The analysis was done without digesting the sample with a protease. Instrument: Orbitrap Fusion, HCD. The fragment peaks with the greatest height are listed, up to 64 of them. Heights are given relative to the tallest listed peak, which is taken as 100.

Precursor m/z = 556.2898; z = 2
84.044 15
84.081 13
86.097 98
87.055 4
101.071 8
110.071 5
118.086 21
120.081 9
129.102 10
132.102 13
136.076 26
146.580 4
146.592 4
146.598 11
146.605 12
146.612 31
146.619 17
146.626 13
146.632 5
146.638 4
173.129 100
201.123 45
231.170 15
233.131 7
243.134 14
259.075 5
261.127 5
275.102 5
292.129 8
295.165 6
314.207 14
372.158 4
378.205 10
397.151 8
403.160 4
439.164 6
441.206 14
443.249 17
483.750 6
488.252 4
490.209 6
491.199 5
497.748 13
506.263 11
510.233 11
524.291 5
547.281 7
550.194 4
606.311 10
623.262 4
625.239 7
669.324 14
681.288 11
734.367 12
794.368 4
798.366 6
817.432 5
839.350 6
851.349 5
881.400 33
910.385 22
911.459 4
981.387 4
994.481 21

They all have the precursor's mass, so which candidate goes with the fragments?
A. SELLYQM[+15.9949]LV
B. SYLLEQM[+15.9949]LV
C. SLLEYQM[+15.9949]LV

The answer is C.

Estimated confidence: 0.99
What each peak is: {"173.129": "a2+", "86.097": "immonium L/I", "201.123": "b2+", "881.400": "b7+", "136.076": "immonium Y", "118.086": "y1+", "994.481": "b8+", "443.249": "b4+", "84.044": "immonium E-H2O", "231.170": "y2+", "314.207": "b3+", "669.324": "y5+", "243.134": "internal LE", "734.367": "b6+", "506.263": "y4+", "378.205": "y3+", "606.311": "b5+", "292.129": "internal YQ", "101.071": "immonium Q", "233.131": "internal M[+15.9949]L-CO", "547.281": "parent-H2O++", "798.366": "y6+", "439.164": "internal YQM[+15.9949]", "524.291": "parent-CH4SO++", "261.127": "internal M[+15.9949]L", "488.252": "y4-H2O+", "911.459": "y7+"}